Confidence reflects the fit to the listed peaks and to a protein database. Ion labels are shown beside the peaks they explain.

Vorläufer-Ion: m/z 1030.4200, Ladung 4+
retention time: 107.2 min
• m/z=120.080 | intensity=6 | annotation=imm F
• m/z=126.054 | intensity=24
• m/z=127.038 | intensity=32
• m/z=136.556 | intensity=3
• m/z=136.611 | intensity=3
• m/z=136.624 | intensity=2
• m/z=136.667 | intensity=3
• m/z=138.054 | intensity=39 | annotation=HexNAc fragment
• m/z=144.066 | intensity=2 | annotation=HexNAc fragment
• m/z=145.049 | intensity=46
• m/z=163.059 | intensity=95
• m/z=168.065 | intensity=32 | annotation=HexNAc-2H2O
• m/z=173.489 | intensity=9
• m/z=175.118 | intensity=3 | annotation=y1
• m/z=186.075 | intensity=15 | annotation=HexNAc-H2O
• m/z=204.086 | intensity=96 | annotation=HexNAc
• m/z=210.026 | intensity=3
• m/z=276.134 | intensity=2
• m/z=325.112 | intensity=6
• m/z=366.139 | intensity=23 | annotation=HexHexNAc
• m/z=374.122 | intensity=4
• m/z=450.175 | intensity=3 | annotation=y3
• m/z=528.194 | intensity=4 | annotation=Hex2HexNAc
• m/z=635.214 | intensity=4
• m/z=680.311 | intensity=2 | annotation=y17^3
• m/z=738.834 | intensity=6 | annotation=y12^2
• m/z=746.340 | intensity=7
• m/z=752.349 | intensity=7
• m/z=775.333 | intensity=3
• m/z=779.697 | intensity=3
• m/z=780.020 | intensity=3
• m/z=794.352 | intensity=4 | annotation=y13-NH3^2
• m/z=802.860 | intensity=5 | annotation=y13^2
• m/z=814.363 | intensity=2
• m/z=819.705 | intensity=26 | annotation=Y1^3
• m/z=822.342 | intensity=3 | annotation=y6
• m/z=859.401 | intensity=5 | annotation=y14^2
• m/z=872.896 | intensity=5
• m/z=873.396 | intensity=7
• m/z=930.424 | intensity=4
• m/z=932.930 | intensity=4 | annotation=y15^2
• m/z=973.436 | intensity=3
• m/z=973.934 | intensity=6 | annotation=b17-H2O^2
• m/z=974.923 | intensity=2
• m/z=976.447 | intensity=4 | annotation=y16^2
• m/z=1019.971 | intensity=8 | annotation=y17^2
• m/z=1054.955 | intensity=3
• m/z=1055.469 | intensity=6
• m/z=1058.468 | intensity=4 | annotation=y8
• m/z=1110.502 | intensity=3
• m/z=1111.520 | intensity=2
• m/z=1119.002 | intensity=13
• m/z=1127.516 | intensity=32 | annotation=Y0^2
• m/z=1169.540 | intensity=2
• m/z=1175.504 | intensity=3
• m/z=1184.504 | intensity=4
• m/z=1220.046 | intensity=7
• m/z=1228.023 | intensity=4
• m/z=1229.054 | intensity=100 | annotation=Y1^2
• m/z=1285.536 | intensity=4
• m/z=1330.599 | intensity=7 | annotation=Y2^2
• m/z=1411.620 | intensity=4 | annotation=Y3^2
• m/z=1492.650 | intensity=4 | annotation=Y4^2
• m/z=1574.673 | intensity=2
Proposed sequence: TN(HexNAc2Hex9)SSFIQGFVDHVKEDC(cam)DR
Match probability: 90%
Competing matches: nothing close
PTMs: an N-glycan of composition HexNAc2Hex9 on N2 and carbamidomethylation on C17; Monoisotopic mass: 4117.6462 Da; Explained intensity: 57%; Bonds covered: 10 of 18; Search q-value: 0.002; Protein match: Prosaposin (Psap, Q61207); Species: Mus musculus

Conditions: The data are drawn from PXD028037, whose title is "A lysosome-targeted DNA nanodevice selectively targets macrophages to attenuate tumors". The sample analysed here came from Mus musculus. The protein sample was treated with trypsin for digestion. Spectra were acquired by HCD fragmentation; the instrument was Orbitrap Fusion Lumos.